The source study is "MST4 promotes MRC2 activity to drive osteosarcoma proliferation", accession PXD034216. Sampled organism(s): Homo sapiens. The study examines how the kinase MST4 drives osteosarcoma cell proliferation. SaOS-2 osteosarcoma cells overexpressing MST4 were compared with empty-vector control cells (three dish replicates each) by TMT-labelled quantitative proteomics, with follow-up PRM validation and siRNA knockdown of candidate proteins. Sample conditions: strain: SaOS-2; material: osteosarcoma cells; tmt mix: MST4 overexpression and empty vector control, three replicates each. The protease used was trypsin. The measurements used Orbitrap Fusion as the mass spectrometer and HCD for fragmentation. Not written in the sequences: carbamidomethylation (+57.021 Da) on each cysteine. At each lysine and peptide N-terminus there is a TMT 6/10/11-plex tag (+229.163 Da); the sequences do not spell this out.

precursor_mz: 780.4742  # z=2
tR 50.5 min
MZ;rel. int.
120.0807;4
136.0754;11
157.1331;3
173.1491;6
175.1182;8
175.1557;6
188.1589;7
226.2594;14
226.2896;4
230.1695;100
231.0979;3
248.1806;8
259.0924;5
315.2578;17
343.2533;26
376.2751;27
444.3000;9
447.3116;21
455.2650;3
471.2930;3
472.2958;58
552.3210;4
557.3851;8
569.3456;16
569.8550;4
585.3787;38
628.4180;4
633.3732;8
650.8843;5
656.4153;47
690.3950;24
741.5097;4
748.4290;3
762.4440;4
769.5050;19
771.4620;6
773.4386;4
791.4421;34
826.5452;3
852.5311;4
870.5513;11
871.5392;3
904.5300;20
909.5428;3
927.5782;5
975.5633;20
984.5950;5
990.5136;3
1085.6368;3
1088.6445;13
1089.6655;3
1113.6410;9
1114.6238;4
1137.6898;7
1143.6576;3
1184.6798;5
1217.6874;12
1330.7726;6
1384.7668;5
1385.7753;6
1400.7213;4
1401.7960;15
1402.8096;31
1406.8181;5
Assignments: 376.2751 is y1 +K, 447.3116 is y2 +A, 633.3732 is y4 +GE, 690.3950 is y5 +G, 791.4421 is y6 +T, 904.5300 is y7 +L, 975.5633 is y8 +A, 1088.6445 is y9 +L, 1217.6874 is y10 +E, 343.2533 is b1 +L, 472.2958 is b2 +E, 585.3787 is b3 +L, 656.4153 is b4 +A, 769.5050 is b5 +L, 870.5513 is b6 +T, 927.5782 is b7 +G, 984.5950 is b8 +G, 1113.6410 is b9 +E, 1184.6798 is b10 +A, 773.4386 is y6-H2O, 852.5311 is b6-H2O, 315.2578 is a1, 444.3000 is a2, 557.3851 is a3, 628.4180 is a4, 741.5097 is a5, 1085.6368 is a9, 771.4620 is parent-H2O(2+), 230.1695 is whole tag
Ranked matches:
* LELALTGGEAK [high, 99%]
Mods: only the fixed ones; Theoretical neutral mass: 1558.9336 Da; Precursor error: +0.2 ppm; Bond coverage: 10 of 10; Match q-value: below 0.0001; Measured neutral mass: 1558.934 Da; Residues whose order the peaks leave open: none